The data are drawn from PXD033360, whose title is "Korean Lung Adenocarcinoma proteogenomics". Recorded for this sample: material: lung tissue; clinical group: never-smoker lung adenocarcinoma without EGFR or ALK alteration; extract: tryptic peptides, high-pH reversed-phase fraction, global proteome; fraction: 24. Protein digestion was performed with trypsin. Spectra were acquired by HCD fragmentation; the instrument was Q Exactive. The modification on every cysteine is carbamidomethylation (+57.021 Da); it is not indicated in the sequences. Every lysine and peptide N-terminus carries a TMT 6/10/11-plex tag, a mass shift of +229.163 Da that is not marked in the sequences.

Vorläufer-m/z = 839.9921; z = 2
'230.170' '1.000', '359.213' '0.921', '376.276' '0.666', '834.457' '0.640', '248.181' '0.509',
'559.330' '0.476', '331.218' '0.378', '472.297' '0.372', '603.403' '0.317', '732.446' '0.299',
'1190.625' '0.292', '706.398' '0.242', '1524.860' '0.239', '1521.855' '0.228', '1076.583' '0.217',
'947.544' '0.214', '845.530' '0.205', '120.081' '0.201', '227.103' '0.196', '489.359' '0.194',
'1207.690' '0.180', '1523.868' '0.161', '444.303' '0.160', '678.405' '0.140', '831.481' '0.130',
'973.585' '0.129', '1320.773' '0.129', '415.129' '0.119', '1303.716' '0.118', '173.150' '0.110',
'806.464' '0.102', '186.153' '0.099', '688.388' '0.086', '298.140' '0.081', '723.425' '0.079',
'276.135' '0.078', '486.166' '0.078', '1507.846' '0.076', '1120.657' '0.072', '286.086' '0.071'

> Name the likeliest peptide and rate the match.
  EISFQIENIK (near certain)

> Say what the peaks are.
intact tag = 230.170 | b1 = 359.213 | y1 = 376.276 | b5 = 834.457 | b3 = 559.330 | a1 = 331.218 | b2 = 472.297 | y3 = 603.403 | y4 = 732.446 | b8 = 1190.625 | b4 = 706.398 | b7 = 1076.583 | b6 = 947.544 | y5 = 845.530 | imm F = 120.081 | y2 = 489.359 | y8 = 1207.690 | a2 = 444.303 | a4 = 678.405 | precursor-NH3^2 = 831.481 | y6 = 973.585 | y9 = 1320.773 | b9 = 1303.716 | a5 = 806.464 | b4-H2O = 688.388 | int. FQ = 276.135 | y7 = 1120.657

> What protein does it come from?
Collagen alpha-6(VI) chain (COL6A6, A6NMZ7), residues 1062 to 1071.

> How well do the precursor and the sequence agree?
Referenced to the computed m/z of 839.9926, the error is -0.6 ppm.